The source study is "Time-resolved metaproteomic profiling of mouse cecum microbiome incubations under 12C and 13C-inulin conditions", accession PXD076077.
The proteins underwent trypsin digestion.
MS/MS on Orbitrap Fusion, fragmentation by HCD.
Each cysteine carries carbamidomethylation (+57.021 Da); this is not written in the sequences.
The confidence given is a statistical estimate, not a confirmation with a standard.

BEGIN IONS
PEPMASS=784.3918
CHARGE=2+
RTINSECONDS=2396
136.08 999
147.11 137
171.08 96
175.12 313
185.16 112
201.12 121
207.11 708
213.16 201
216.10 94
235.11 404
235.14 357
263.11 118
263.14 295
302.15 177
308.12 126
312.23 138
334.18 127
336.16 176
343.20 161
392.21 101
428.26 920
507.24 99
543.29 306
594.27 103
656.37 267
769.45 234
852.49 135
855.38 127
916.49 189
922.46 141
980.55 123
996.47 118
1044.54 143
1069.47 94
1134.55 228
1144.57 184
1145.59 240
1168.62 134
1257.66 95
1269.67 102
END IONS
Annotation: 136.08 is Y immonium; 175.12 is y_1; 207.11 is a_2; 235.11 is b_2; 336.16 is b_3; 428.26 is y_4; 543.29 is y_5; 656.37 is y_6; 769.45 is y_7; 852.49 is y_8-CH4SO; 916.49 is y_8; 980.55 is y_9-CH4SO; 1044.54 is y_9; 1145.59 is y_10; 1168.62 is y_11-CH4SO; 1269.67 is y_12-CH4SO
Proposed sequence: AYTSTQM[Oxidation]LLDGPVR [99%]
Formula: C67H110N18O23S; Calculated monoisotopic mass: 1566.7712 Da; Mass error: -1.4 ppm; Intensity explained: 60%; Bonds covered: 10 of 13; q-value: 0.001; Order taken from the database: A1-Y2, G11-V13